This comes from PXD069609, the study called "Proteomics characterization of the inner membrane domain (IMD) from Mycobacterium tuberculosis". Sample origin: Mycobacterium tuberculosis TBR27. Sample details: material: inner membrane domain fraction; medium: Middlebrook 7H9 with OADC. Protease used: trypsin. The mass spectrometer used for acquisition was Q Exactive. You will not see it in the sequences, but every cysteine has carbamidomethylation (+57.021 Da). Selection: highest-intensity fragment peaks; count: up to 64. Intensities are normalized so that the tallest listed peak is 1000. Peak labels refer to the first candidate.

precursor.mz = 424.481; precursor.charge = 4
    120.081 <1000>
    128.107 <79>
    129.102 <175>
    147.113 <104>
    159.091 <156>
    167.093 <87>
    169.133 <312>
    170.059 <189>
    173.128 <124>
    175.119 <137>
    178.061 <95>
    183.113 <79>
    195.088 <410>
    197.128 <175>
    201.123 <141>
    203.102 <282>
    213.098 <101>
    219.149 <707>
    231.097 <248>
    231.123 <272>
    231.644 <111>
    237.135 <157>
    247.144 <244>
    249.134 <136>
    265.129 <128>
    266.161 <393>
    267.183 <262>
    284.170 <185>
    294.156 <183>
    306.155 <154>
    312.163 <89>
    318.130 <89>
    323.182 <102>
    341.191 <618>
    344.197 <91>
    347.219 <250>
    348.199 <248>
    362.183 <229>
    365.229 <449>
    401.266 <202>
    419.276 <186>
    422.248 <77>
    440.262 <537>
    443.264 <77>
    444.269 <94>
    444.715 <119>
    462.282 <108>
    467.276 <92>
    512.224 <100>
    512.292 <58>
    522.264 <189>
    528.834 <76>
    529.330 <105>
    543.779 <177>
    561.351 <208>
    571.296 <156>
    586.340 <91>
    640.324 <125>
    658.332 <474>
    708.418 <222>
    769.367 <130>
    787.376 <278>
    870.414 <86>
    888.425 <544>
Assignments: F immonium at 120.081, internal-VF-CO at 219.149, y3 at 341.191, y8 at 888.425, y4 at 440.262, y6 at 658.332, b3 at 365.229, internal-GH at 195.088, b2 at 266.161, internal-VP-CO at 169.133, internal-TE-CO at 203.102, y7 at 787.376, b3-H2O at 347.219, b3-NH3 at 348.199, internal-TE at 231.097, internal-VF at 247.144, b6 at 708.418, b5 at 561.351, y2 at 284.170, internal-VGH at 294.156, internal-VP at 197.128, y1-H2O at 129.102, internal-HV at 237.135, y5 at 571.296, internal-VT at 201.123, b2-NH3 at 249.134, y7-H2O at 769.367, y6-H2O at 640.324, internal-VT-CO at 173.128, y8 2+ at 444.715, b4 2+ at 231.644, b4 at 462.282, y1 at 147.113, y3-H2O at 323.182, b4-H2O at 444.269, internal-PVF at 344.197, internal-TES at 318.130, internal-GH-CO at 167.093, y8-H2O at 870.414, internal-VT-H2O at 183.113, y4-H2O at 422.248, internal-VPVF at 443.264
Peptide: KHVPVFVTESMVGHK [0.99]
Calculated monoisotopic mass: 1693.8974 Da | Share of listed intensity explained: 77% | Cleavages seen: 13 of 14 | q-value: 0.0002 | Species: Mycobacterium tuberculosis | Precursor neutral mass: 1693.895 Da | Order taken from the database: K1-H2